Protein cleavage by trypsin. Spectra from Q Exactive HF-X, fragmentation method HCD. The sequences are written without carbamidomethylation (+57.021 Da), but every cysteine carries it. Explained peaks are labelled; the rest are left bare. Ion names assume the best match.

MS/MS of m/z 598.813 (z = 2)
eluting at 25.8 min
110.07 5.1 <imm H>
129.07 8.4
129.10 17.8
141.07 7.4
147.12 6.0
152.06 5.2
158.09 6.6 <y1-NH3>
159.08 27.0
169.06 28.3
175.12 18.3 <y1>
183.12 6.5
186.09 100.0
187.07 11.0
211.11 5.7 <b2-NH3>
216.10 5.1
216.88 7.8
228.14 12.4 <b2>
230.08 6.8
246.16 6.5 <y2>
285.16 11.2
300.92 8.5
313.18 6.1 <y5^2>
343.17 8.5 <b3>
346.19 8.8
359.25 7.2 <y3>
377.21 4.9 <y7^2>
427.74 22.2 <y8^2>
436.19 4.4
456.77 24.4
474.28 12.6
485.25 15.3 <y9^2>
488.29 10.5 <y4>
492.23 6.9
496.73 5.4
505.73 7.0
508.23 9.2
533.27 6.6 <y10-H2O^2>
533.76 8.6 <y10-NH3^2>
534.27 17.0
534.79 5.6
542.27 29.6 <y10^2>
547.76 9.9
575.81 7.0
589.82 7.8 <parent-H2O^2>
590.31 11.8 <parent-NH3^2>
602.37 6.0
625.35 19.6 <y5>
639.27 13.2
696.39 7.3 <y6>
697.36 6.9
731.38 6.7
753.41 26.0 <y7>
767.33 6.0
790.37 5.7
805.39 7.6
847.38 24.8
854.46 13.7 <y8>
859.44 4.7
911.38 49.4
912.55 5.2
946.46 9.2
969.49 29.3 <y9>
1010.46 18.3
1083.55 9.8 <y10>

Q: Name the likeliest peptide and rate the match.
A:
1. INDTGAHEIAR (firm)
Probably mixed in: GQVGSQMGM[Oxidation]ER [z=2] - b2 186.09, b3 285.16, y4 508.23, y5 639.27, y6 767.33, y8 911.38, y9 1010.46